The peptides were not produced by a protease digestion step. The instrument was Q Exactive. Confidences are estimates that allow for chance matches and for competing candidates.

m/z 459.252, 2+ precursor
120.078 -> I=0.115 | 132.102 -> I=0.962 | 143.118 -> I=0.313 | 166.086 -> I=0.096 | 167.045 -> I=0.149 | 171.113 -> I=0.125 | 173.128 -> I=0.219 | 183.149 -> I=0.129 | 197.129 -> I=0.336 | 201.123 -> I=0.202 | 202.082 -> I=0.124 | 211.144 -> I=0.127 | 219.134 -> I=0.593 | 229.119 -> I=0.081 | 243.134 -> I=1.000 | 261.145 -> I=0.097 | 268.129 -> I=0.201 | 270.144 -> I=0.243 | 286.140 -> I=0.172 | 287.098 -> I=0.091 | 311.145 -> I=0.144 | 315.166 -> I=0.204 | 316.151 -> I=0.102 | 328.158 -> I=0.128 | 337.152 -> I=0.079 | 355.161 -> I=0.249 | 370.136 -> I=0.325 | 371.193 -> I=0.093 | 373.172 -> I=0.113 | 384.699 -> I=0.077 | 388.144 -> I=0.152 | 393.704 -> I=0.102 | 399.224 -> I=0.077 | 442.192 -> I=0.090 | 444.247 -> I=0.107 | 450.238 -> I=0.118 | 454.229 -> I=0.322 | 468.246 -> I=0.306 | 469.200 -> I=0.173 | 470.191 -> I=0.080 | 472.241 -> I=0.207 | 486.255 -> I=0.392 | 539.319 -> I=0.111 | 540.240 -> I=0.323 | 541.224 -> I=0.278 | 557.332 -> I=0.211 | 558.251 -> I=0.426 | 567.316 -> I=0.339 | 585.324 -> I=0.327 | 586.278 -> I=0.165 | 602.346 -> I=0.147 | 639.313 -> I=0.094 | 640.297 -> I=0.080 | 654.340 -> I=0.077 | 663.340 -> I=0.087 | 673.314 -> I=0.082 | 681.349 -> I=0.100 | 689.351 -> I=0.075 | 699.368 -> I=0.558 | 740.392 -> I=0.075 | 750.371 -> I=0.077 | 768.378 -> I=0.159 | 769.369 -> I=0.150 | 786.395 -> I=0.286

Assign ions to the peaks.
132.10 = y1, 183.15 = a2, 201.12 = y2-H2O, 211.14 = b2, 219.13 = y2, 268.13 = internal PST-H2O, 286.14 = internal PST, 315.17 = y3-H2O, 316.15 = y3-NH3, 373.17 = internal PSTS, 399.22 = b4, 468.25 = b5-H2O, 472.24 = internal PSTSV, 486.26 = b5, 557.33 = a6, 567.32 = b6-H2O, 585.32 = b6, 689.35 = y7-H2O, 699.37 = b7, 769.37 = b8-NH3, 786.40 = b8

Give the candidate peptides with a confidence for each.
{"LPSTSVNSL": "fairly confident, 95%"}

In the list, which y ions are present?
y1 and y2.

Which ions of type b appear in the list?
b2, b4, b5, b6, b7 and b8.

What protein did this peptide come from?
Protein unc-50 homolog (UNC50, Q53HI1), residues 2 to 10.

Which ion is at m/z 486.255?
That peak, m/z 486.255, is b5: the first 5 residues (LPSTS), charge 1+.